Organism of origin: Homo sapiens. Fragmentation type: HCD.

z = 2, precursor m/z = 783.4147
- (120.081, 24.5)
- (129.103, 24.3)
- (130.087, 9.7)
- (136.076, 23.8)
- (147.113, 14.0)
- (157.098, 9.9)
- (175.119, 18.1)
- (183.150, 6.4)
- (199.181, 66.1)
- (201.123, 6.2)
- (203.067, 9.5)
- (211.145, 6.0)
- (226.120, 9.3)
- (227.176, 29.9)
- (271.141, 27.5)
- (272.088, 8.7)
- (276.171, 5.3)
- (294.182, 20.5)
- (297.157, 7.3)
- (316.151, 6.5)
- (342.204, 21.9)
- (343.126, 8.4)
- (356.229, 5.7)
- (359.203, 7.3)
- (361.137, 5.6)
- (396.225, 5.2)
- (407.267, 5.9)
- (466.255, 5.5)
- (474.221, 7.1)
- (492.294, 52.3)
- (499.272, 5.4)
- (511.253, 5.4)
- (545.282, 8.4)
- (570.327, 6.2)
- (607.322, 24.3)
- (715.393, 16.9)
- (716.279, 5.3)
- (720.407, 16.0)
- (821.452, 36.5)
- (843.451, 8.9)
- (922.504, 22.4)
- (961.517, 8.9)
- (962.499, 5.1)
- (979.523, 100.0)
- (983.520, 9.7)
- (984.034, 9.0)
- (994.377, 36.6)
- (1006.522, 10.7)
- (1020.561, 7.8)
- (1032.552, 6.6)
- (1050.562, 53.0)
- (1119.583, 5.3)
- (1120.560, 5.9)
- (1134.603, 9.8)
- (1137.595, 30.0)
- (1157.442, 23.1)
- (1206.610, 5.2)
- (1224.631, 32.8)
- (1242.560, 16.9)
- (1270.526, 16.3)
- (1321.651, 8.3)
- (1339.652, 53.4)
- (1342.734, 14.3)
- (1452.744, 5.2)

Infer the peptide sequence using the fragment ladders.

Converting the precursor at m/z 783.4147 (2+) to neutral mass gives 1564.815 Da.

Stepping through the y ions from the C-terminus, beginning from water plus a proton (19.018):
y1 175.119: +156.101 = R
y 492.294: +317.175 = a gap that this step does not resolve
y 607.322: +115.028 = D
y 720.407: +113.085 = L/I
y 821.452: +101.045 = T
y 922.504: +101.052 = T
y 979.523: +57.019 = G
y 1050.562: +71.039 = A
y 1137.595: +87.033 = S
y 1224.631: +87.036 = S
y 1339.652: +115.021 = D
y 1452.744: +113.092 = L/I
Going from the last y ion to the whole peptide (MH+): 113.08 = L/I

b series, read from the N-terminus, beginning at a proton (1.007):
b2 227.176: +226.169 = a gap consistent with L/I + L/I
b3 342.204: +115.028 = D

These singly charged ions give only part of the sequence: LLDSSAGTTLD{317.175}R. L is written for L/I.

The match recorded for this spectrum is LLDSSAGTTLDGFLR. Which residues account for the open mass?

- GFL: calculated 317.174, observed 317.175
The peptide's calculated mass is 1564.810 Da.

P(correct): 0.99
Annotation: 120.081 (Imm-F) | 175.119 (y1) | 199.181 (a2) | 203.067 (internal-DS) | 227.176 (b2) | 316.151 (internal-LDS) | 342.204 (b3) | 361.137 (internal-DSSA) | 492.294 (y4) | 607.322 (y5) | 720.407 (y6) | 821.452 (y7) | 922.504 (y8) | 961.517 (y9-18) | 962.499 (y9-17) | 979.523 (y9) | 1032.552 (y10-18) | 1050.562 (y10) | 1119.583 (y11-18) | 1120.560 (y11-17) | 1137.595 (y11) | 1206.610 (y12-18) | 1224.631 (y12) | 1321.651 (y13-18) | 1339.652 (y13) | 1452.744 (y14)